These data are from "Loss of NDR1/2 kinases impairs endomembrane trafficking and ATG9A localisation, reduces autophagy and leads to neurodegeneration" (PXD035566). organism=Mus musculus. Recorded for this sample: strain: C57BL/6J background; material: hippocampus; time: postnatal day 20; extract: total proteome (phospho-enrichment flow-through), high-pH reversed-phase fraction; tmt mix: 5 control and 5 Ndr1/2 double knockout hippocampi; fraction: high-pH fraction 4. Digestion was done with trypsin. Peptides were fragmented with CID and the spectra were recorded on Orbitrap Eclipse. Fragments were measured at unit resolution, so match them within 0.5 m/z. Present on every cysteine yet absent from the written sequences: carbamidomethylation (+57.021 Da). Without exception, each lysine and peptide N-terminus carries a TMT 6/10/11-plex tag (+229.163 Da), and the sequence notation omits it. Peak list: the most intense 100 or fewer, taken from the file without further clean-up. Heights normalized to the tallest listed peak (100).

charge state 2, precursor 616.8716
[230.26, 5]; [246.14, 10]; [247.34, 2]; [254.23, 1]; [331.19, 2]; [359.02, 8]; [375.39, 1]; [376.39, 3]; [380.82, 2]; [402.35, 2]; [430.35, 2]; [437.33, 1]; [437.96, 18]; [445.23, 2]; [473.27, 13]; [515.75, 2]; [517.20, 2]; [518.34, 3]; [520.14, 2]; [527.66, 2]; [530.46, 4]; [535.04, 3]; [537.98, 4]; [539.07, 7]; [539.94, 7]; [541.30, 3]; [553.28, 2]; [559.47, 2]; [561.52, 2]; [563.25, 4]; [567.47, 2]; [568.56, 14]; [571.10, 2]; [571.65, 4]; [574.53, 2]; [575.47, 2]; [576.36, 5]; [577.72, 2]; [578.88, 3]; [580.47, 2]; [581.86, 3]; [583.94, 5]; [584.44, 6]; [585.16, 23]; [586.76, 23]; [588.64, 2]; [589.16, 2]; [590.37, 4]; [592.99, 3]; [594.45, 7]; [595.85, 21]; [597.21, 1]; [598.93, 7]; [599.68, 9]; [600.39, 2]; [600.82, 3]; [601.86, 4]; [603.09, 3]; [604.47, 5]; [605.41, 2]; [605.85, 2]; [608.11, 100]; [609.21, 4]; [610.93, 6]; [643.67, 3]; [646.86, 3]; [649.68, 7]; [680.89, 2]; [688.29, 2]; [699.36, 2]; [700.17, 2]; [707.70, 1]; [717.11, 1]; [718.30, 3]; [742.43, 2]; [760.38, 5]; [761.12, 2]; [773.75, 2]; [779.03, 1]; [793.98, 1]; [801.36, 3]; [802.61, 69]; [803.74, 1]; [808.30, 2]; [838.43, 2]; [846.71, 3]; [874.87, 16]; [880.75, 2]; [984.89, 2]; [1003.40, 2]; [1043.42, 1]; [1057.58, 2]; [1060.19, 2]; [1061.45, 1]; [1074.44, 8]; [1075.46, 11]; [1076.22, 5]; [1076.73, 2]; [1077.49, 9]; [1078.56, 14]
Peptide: EASSRPK [90%]
Mods: only the fixed ones | Elemental formula: C47[13C]8H95N13[15N]2O16 | Theoretical neutral mass: 1231.7290 Da | Backbone bonds with an ion: 5 of 6 | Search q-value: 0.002 | Taxon: Mus musculus | Observed mass: 1231.729 Da | Residues whose order the peaks leave open: A2-S3
Fragment matches:
- 376.39: y_1
- 473.27: y_2
- 437.96: y_6++
- 517.20: b_3
- 604.47: b_4
- 760.38: b_5
- 742.43: b_5-H2O
- 608.11: prec-H2O++
- 605.41: b_4 isotope